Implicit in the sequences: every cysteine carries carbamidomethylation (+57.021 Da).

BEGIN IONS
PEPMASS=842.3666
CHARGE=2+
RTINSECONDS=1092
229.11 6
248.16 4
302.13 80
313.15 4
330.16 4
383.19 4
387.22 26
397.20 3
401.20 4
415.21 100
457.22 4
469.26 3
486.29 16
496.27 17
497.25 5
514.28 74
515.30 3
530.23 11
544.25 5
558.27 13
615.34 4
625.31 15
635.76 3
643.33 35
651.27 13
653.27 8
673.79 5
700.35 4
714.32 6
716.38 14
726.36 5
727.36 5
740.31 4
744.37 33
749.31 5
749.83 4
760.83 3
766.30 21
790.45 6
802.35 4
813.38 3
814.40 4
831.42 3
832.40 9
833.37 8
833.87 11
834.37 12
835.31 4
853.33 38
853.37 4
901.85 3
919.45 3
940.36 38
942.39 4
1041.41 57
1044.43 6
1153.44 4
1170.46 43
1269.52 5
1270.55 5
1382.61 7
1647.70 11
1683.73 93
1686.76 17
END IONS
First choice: SVDIVETSSDDCQTK (very high, 99%)
Modified residues: only the fixed ones; Molecular formula: C66H110N18O31S; Calculated mass: 1682.7305 Da; Mass error: -7.0 ppm; Explained intensity: 76%; Bond coverage: 9 of 14; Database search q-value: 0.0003; Neutral mass: 1682.719 Da; Peptide ends: one end was not made by the enzyme; Stretches of unproven order: S1-D3, D11-Q13, T14-K15
Peak annotations:
248.16 y2
651.27 y5
766.30 y6
853.33 y7
940.36 y8
1041.41 y9
1170.46 y10
1269.52 y11
1382.61 y12
302.13 b3
415.21 b4
514.28 b5
643.33 b6
744.37 b7
831.42 b8
835.31 y7-H2O
1153.44 y10-NH3
740.31 y13-H2O++
496.27 b5-H2O
726.36 b7-H2O
486.29 a5
716.38 a7
833.37 prec-H2O++
833.87 prec-NH3++
1683.73 prec
330.16 internal-VET
834.37 prec-NH3++ iso1

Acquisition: Proteins were proteolysed with trypsin.